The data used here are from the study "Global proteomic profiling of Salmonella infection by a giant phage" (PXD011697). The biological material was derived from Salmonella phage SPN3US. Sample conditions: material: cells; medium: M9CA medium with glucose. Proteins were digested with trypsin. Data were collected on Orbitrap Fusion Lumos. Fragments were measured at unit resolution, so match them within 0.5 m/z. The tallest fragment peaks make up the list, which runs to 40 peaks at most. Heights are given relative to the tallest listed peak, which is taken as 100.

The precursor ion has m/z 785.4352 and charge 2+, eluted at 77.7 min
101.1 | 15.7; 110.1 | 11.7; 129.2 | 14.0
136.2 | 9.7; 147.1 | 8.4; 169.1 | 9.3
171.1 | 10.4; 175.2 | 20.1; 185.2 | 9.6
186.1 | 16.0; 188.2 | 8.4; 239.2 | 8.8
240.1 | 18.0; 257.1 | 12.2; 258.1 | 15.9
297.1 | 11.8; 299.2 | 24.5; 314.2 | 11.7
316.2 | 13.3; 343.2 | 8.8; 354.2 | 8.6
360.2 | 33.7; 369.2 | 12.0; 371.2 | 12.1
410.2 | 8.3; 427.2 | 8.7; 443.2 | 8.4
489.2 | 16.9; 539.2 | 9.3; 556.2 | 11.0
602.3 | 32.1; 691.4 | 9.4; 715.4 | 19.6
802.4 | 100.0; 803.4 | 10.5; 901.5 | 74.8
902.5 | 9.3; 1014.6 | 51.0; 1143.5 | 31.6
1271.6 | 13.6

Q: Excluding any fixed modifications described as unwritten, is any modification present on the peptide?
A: No modification to report.

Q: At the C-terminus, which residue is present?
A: Arginine, written R.

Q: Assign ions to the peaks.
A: 175.2: y1 +R | 360.2: y3 +GQ | 489.2: y4 +E | 602.3: y5 +L | 715.4: y6 +I | 802.4: y7 +S | 901.5: y8 +V | 1014.6: y9 +L | 1143.5: y10 +E | 1271.6: y11 +Q | 171.1: b2 +LG | 299.2: b3 +Q | 427.2: b4 +Q | 556.2: b5 +E | 343.2: y3-NH3 | 691.4: y12-H2O 2+ | 410.2: b4-NH3 | 539.2: b5-NH3 | 803.4: y7 isotope | 902.5: y8 isotope

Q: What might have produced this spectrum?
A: LGQQELVSILEGQR, probability 0.99